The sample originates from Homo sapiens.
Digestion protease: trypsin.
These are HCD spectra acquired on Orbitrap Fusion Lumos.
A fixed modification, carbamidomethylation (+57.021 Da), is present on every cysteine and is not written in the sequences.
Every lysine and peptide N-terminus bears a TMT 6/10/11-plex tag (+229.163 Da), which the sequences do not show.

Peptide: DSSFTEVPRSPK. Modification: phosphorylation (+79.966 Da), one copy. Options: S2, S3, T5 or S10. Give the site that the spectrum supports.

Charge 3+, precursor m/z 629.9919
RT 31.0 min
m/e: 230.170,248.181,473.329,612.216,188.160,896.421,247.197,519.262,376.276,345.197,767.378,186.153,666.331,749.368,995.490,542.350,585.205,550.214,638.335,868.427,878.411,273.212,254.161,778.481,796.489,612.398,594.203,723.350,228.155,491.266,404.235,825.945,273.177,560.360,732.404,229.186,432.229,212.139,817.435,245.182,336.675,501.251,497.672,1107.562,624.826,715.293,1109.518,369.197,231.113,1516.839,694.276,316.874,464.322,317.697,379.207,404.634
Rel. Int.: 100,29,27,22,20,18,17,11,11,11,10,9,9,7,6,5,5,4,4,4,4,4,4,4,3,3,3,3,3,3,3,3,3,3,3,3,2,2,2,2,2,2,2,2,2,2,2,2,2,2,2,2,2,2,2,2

b5 at 767.378, b6 at 896.421 and b7 at 995.490 will fit S10 but will not fit T5. Looking at b3 at 519.262, b5 at 767.378 and b6 at 896.421, the match is with S10, not with S3. What is seen for b3 at 519.262, b5 at 767.378 and b6 at 896.421 fits S10 and does not fit S2. Result: site S10, DSSFTEVPRS[Phospho]PK.

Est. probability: 99%
Fragment matches: intact tag (230.17); b1 (345.20); y1 (376.28); a2 (404.24); b2 (432.23); y2 (473.33); a3 (491.27); b3-H2O (501.25); b3 (519.26); y3-H3PO4 (542.35); b9++ (624.83); a4 (638.34); b4 (666.33); b5-H2O (749.37); b5 (767.38); a6 (868.43); b6-H2O (878.41); b6 (896.42); b7 (995.49)